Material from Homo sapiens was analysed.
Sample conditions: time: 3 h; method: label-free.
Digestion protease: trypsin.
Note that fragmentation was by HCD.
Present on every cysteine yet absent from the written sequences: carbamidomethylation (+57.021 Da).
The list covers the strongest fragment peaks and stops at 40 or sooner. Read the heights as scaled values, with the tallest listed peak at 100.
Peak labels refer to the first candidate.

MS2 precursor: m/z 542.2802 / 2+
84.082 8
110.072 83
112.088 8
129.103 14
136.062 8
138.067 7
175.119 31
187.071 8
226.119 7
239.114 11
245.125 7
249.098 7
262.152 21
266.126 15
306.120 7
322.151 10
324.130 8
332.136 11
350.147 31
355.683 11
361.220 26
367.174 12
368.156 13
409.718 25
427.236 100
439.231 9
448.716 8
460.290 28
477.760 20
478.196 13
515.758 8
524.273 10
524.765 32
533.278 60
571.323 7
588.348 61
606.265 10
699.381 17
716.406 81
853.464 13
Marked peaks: {"175.119": "y1 +R", "262.152": "y2 +S", "361.220": "y3 +V", "460.290": "y4 +V", "588.348": "y5 +Q", "716.406": "y6 +Q", "853.464": "y7 +H", "427.236": "y7(2+)", "477.760": "y8(2+) +T", "368.156": "b3 +ETH", "245.125": "y2-NH3", "571.323": "y5-NH3", "699.381": "y6-NH3", "350.147": "b3-H2O", "606.265": "b5-H2O", "533.278": "parent-H2O(2+)", "239.114": "int. TH", "266.126": "int. HQ", "367.174": "int. THQ", "110.072": "imm(H)", "112.088": "imm(R-NH3)"}
Candidate: ETHQQVVSR
ID confidence: 0.99
Calculated mass: 1082.5469 Da; Mass error: -0.9 ppm; Intensity explained: 76%; Cleavages seen: 8 of 8; Source protein: Na(+)/H(+) exchange regulatory cofactor NHE-RF1 (NHERF1, O14745); Species: Homo sapiens; Residues the ladder does not order: none